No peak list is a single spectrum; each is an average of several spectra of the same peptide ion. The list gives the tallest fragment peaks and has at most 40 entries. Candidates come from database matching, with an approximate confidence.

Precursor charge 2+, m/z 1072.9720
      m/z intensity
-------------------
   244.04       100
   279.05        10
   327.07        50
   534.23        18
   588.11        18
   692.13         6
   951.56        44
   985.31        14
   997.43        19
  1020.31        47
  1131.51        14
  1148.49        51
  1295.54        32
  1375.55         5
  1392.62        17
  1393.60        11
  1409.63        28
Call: DQTYDLNFKEENNDGSQK
Certainty: 90%
Modifications: none
Molecular formula: C89H133N25O37
Share of listed intensity explained: 90%
Backbone bonds with an ion: 7 of 17
Protein's organism: Zea mays
Labelled peaks:
244.04  b2
327.07  b3-H2O
534.23  y5
692.13  b11(2+)
951.56  y16(2+)
997.43  b8
1020.31  y9
1131.51  y10-NH3
1148.49  y10
1295.54  y11
1392.62  y12-NH3
1393.60  y12-NH3 iso1
1409.63  y12

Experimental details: Organism of origin: Zea mays. How were the ions fragmented? By HCD. MS2 resolution: low (0.5 m/z tolerance).